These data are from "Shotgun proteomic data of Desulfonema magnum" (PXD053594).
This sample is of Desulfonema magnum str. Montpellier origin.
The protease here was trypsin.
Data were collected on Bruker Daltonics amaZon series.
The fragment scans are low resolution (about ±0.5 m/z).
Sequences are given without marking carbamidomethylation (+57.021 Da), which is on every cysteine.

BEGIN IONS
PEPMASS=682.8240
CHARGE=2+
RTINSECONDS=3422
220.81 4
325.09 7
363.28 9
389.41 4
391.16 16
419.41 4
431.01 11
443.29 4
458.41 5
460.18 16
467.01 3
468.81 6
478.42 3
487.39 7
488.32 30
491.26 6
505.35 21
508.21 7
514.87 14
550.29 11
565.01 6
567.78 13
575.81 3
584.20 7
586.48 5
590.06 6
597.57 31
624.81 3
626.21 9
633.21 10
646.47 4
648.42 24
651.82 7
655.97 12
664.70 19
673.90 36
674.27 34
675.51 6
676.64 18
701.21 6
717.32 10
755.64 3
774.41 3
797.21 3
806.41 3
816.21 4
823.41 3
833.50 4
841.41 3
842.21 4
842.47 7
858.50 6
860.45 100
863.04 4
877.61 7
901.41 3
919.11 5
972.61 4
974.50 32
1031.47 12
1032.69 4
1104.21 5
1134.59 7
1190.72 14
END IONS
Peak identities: 648.42 = y6, 860.45 = y8, 431.01 = y8(2+), 974.50 = y9, 1031.47 = y10, 597.57 = y11(2+), 626.21 = y12(2+), 505.35 = b5, 717.32 = b7, 774.41 = b8, 1190.72 = b12, 842.47 = y8-H2O, 487.39 = b5-H2O, 858.50 = b9-NH3, 363.28 = a4, 391.16 = y3 or b4, 673.90 = prec-H2O(2+)
Top hit: LGYGNPDGTVTDR
Certainty: firm, 99%
Other possibilities: none
Modifications: none
Error: -2.5 ppm
Bonds covered: 8 of 12
Observed mass: 1363.633 Da
Order not shown by the fragments: P6-D7, T9-D12